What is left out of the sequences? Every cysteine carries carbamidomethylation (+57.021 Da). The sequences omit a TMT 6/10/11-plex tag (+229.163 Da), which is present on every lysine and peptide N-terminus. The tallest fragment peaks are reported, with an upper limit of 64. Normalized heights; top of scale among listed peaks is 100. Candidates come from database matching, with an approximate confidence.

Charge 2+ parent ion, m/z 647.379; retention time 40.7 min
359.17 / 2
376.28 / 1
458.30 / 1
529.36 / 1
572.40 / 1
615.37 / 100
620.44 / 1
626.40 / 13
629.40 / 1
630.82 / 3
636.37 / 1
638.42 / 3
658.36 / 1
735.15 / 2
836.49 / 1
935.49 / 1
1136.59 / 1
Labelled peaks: 376.28 y1; 636.37 y3; 458.30 b2; 529.36 b3; 658.36 b4; 638.42 precursor-H2O++
Best candidate: EVAEM[+15.9949]LK (high, 90%)
Mods: oxidation on M5
Molecular formula: C51[13C]8H102N10[15N]2O17S
Calculated mass: 1292.7416 Da
Share of listed intensity explained: 7%
Bonds covered: 4 of 6
Species: Homo sapiens
Measured neutral mass: 1292.743 Da
Order taken from the database: E1-V2, M5-L6

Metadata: Derived from Homo sapiens. The sample: run type: fraction series; strain: Jurkat; material: cells; health: T-cell acute lymphoblastic leukemia cell line; time: 4 hours; tmt channels: vehicle (DMSO) x3, ALV1 1 µM, ALV2 1 µM; fraction: 4. Digest: trypsin. The fragmentation method was CID, and the measurements were made on Orbitrap Fusion Lumos. Fragments were measured at unit resolution, so match them within 0.5 m/z.